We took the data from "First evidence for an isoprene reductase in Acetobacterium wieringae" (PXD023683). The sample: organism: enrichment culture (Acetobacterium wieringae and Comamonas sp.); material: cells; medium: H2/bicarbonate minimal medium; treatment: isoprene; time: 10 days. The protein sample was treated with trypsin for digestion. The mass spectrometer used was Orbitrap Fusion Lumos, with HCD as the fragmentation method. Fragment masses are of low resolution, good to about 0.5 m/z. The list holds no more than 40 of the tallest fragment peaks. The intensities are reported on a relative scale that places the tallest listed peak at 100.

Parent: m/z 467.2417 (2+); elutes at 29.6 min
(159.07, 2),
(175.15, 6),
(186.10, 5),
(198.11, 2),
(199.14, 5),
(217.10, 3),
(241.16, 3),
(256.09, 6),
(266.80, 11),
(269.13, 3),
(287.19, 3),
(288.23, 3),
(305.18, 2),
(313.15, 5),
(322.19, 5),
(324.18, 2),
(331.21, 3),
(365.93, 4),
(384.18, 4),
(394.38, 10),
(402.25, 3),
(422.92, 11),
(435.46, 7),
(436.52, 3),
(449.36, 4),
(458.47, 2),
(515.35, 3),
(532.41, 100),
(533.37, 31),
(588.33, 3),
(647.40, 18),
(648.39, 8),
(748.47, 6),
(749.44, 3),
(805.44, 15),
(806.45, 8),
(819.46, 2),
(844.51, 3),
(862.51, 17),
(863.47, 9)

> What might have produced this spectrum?
AGGTDPIFR
Estimated confidence: almost certain
Competing matches: none

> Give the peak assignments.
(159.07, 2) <unknown>,
(175.15, 6) <y1>,
(186.10, 5) <b3>,
(198.11, 2) <unknown>,
(199.14, 5) <unknown>,
(217.10, 3) <unknown>,
(241.16, 3) <unknown>,
(256.09, 6) <unknown>,
(266.80, 11) <y4++>,
(269.13, 3) <b4-H2O>,
(287.19, 3) <b4>,
(288.23, 3) <unknown>,
(305.18, 2) <y2-NH3>,
(313.15, 5) <unknown>,
(322.19, 5) <y2>,
(324.18, 2) <unknown>,
(331.21, 3) <unknown>,
(365.93, 4) <unknown>,
(384.18, 4) <b5-H2O>,
(394.38, 10) <y7-H2O++>,
(402.25, 3) <b5>,
(422.92, 11) <y8-H2O++>,
(435.46, 7) <y3>,
(436.52, 3) <unknown>,
(449.36, 4) <unknown>,
(458.47, 2) <precursor-H2O++>,
(515.35, 3) <y4-NH3>,
(532.41, 100) <y4>,
(533.37, 31) <y4 iso1>,
(588.33, 3) <unknown>,
(647.40, 18) <y5>,
(648.39, 8) <y5 iso1>,
(748.47, 6) <y6>,
(749.44, 3) <y6 iso1>,
(805.44, 15) <y7>,
(806.45, 8) <y7 iso1>,
(819.46, 2) <unknown>,
(844.51, 3) <y8-H2O>,
(862.51, 17) <y8>,
(863.47, 9) <y8 iso1>

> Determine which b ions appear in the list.
b3, b4 and b5.

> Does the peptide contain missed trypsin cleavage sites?
No site was missed.